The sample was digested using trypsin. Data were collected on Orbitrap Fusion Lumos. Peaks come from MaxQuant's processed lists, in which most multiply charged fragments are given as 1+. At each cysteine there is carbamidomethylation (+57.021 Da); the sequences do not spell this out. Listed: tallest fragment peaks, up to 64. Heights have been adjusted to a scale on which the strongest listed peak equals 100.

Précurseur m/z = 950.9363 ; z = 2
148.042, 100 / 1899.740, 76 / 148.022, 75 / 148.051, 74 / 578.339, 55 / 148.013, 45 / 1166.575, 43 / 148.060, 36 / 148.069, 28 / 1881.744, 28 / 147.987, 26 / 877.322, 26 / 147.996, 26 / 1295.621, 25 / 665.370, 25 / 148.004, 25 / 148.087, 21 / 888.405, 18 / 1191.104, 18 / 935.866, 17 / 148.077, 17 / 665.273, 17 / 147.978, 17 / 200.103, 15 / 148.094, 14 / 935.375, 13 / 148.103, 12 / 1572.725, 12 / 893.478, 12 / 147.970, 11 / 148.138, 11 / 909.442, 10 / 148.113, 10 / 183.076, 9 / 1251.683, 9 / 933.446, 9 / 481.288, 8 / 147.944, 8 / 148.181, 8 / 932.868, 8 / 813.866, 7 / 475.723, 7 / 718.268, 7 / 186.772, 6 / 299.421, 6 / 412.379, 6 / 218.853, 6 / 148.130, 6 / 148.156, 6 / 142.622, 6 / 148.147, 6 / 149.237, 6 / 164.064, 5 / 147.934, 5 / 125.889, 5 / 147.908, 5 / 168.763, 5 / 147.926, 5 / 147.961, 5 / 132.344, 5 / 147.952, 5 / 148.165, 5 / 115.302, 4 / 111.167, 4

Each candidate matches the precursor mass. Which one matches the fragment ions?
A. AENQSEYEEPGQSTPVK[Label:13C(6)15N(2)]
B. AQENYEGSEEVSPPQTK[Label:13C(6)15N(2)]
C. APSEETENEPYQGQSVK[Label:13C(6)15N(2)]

Option B.

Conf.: 99%
Ion assignments:
| m/z | ion |
|---|---|
| 481.288 | y(4) |
| 578.339 | y(5) |
| 665.370 | y(6) |
| 893.478 | y(8) |
| 1166.575 | y(11) |
| 1295.621 | y(12) |
| 1572.725 | y(14) |
| 200.103 | b(2) |
| 183.076 | b(2)-NH3 |
| 718.268 | b(6)-NH3 |